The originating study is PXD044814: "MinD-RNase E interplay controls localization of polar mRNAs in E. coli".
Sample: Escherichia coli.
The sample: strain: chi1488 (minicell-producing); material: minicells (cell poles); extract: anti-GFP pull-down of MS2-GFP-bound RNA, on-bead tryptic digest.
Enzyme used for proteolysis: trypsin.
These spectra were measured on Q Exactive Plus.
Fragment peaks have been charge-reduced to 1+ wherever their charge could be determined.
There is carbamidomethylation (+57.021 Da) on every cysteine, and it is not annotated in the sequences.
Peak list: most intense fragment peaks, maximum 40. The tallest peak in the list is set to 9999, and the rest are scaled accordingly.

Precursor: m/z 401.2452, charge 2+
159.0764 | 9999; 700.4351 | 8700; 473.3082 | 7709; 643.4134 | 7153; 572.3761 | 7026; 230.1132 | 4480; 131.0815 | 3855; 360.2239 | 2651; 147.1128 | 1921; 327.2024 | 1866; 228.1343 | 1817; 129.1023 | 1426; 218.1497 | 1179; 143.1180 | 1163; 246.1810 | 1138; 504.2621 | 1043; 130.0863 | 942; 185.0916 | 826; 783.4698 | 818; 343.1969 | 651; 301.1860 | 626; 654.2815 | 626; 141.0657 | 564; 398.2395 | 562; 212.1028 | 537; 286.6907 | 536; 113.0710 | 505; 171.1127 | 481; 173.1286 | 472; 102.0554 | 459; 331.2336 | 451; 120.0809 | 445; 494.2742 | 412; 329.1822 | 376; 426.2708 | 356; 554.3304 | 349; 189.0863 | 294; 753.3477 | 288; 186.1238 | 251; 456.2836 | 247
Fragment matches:
147.1128  y1+
246.1810  y2+
360.2239  y3+
473.3082  y4+
572.3761  y5+
286.6907  y5++
643.4134  y6+
700.4351  y7+
159.0764  b2+
230.1132  b3+
329.1822  b4+
129.1023  y1-H2O+
130.0863  y1-NH3+
343.1969  y3-NH3+
456.2836  y4-NH3+
141.0657  b2-H2O+
212.1028  b3-H2O+
131.0815  a2+
301.1860  a4+
143.1180  int(AV-CO)
171.1127  int(AV)
228.1343  int(IN)
327.2024  int(VIN)
398.2395  int(AVIN)
426.2708  int(VINV)
Possible identities: {"TGAVINVK": "almost certain, 99%"}
PTMs: none; Molecular formula: C35H64N10O11; Calculated mass: 800.4756 Da; Error: +0.3 ppm; Matched intensity: 89%; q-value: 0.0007; Organism: Escherichia coli; Measured neutral mass: 800.476 Da